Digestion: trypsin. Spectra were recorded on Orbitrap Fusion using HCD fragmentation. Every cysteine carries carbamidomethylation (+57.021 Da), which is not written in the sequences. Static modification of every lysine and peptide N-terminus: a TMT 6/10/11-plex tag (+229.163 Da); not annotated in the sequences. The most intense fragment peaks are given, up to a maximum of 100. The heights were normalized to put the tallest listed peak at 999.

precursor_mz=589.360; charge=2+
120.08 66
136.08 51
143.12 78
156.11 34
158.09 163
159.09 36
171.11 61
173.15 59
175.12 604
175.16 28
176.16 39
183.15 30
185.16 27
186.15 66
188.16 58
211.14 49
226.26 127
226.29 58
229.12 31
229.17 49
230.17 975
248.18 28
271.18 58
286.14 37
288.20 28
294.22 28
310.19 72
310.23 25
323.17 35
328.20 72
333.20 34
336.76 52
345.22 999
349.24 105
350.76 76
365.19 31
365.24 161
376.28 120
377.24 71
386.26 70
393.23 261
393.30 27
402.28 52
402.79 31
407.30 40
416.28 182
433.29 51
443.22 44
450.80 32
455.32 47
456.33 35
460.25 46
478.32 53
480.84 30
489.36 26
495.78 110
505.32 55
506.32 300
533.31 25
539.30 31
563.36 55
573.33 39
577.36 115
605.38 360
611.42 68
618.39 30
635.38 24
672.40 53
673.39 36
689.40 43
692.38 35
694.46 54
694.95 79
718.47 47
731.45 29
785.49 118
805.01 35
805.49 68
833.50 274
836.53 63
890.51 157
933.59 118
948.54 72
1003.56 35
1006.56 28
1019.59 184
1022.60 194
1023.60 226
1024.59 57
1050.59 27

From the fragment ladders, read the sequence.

The precursor's neutral mass is 1176.705 Da, given m/z 589.360 and charge 2+.

Stepping through the y ions from the C-terminus, beginning from water plus a proton (19.018):
y1 175.12: +156.10 = R
y2 288.20: +113.08 = L/I
y3 345.22: +57.02 = G
y4 460.25: +115.03 = D
y5 573.33: +113.08 = L/I
y6 672.40: +99.07 = V
y7 785.49: +113.09 = L/I
The whole peptide (MH+) lies 392.22 above the last y ion, matching Y with the terminal +229.16

b ladder, starting at 1.007 for a proton, read from the N-terminus:
b1 393.23: +392.22 = Y with the terminal +229.16
b2 506.32: +113.09 = L/I
b3 605.38: +99.06 = V
b4 718.47: +113.09 = L/I
b5 833.50: +115.03 = D
b6 890.51: +57.01 = G
Final b -> MH+ less water: 269.19 = a gap, perhaps L/I + R

The peptide assignment is YIVIDGLR, for which the calculated mass is 1176.707 Da. These steps cannot tell L from I.

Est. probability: 0.99
Assignments:
- y3, 345.22
- cleaved tag, 230.17
- y1, 175.12
- b3, 605.38
- b2, 506.32
- b5, 833.50
- b1, 393.23
- y1-NH3, 158.09
- a1, 365.24
- b6, 890.51
- y7, 785.49
- int GL-CO, 143.12
- y3-NH3, 328.20
- a5, 805.49
- int GL, 171.11
- y2-NH3, 271.18
- y6, 672.40
- a2, 478.32
- imm Y, 136.08
- b4, 718.47
- y4, 460.25
- y4-NH3, 443.22
- y5, 573.33
- int IDG, 286.14
- int ID, 229.12
- y2, 288.20